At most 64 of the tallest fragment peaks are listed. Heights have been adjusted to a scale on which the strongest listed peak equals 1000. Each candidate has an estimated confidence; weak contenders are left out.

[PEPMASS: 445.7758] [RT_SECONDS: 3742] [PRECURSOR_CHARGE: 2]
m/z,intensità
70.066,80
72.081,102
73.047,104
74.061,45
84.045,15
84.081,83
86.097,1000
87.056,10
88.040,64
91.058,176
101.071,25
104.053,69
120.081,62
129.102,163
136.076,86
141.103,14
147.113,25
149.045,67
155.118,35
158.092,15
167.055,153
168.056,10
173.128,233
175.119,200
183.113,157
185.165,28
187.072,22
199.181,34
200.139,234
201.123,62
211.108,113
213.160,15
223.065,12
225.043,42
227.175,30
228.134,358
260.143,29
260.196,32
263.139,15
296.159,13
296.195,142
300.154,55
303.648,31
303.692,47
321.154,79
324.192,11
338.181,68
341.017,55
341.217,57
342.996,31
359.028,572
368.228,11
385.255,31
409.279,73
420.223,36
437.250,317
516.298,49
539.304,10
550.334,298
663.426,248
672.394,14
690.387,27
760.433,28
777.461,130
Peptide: LNLLVYR [99%]
PTMs: none
Chemical formula: C42H71N11O10
Calculated mass: 889.5385 Da
Mass error: -1.7 ppm
Backbone bonds with an ion: 6 of 6
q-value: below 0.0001
Species: Streptococcus mutans
Ion assignments: imm. V (72.08); imm. L/I (86.10); imm. N (87.06); imm. Y (136.08); y1-NH3 (158.09); y1 (175.12); internal-LV-CO (185.17); internal-LL-CO (199.18); a2 (200.14); b2-NH3 (211.11); internal-LV (213.16); internal-LL (227.18); b2 (228.13); internal-VY (263.14); y2-NH3 (321.15); b3-NH3 (324.19); y2 (338.18); b3 (341.22); y3-NH3 (420.22); y3 (437.25); y4 (550.33); y6-NH3 (760.43); y6 (777.46)

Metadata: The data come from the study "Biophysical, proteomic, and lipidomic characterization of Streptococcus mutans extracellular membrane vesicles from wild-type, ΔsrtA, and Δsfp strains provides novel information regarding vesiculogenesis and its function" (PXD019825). Sample species: Streptococcus mutans serotype C. Sample details: material: cytoplasmic membrane; medium: Terleckyj defined medium; genotype: wild type. Protein digestion was performed with trypsin. For these measurements the instrument was Q Exactive HF.